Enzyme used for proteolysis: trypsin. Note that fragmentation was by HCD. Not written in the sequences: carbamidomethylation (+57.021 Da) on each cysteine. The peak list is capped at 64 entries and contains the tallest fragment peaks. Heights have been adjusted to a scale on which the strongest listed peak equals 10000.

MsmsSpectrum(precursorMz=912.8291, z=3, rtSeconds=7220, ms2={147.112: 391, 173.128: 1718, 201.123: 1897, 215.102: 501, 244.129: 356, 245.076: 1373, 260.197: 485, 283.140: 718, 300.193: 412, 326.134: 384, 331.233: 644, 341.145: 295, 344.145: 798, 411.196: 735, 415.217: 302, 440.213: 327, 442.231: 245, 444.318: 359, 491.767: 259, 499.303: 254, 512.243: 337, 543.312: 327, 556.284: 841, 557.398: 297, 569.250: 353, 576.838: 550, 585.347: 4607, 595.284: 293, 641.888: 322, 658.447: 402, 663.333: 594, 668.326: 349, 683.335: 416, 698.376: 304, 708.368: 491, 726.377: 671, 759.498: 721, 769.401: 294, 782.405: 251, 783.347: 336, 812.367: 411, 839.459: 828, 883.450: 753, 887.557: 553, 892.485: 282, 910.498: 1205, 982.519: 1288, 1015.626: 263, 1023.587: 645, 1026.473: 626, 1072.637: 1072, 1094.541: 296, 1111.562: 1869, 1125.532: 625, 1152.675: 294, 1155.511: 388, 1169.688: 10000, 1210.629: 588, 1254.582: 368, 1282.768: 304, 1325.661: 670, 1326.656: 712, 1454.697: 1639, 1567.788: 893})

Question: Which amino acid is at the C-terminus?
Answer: Residue: lysine (K).

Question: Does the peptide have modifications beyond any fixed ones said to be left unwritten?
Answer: Nope.

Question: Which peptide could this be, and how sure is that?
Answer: SLVDKPENVEVDEIPGQQTTLLALK
Confidence: 99%

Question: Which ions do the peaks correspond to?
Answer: 147.112 -> y1, 173.128 -> a2, 201.123 -> b2, 215.102 -> int. VD, 244.129 -> int. DK, 245.076 -> int. DE, 260.197 -> y2, 283.140 -> int. PGQ, 300.193 -> b3, 326.134 -> int. EVD-H2O, 331.233 -> y3, 341.145 -> int. PEN, 344.145 -> int. EVD, 411.196 -> int. PGQQ, 415.217 -> b4, 440.213 -> int. PENV, 442.231 -> b8^2+, 444.318 -> y4, 491.767 -> b9^2+, 499.303 -> y9-H2O^2+, 512.243 -> int. PGQQT, 543.312 -> b5, 556.284 -> b10^2+, 557.398 -> y5, 576.838 -> y11-NH3^2+, 585.347 -> y11^2+, 641.888 -> y12^2+, 658.447 -> y6, 663.333 -> b12^2+, 668.326 -> int. PENVEV, 759.498 -> y7, 769.401 -> b7, 883.450 -> b8, 887.557 -> y8, 982.519 -> b9, 1072.637 -> y10, 1094.541 -> b10-NH3, 1111.562 -> b10, 1169.688 -> y11, 1210.629 -> b11, 1282.768 -> y12, 1325.661 -> b12, 1326.656 -> b12 isotope, 1454.697 -> b13, 1567.788 -> b14

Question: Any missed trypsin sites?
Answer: No.

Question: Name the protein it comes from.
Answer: RNA-binding protein KhpA (khpA, A0A1Z3N815, Bdellovibrio bacteriovorus), residues 14 to 38.

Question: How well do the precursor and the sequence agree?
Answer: The calculated m/z equals 912.8270; accordingly, the error equals +2.3 ppm.

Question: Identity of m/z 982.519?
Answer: Peak at m/z 982.519, assigned b9: the first 9 residues (SLVDKPENV), charge 1+.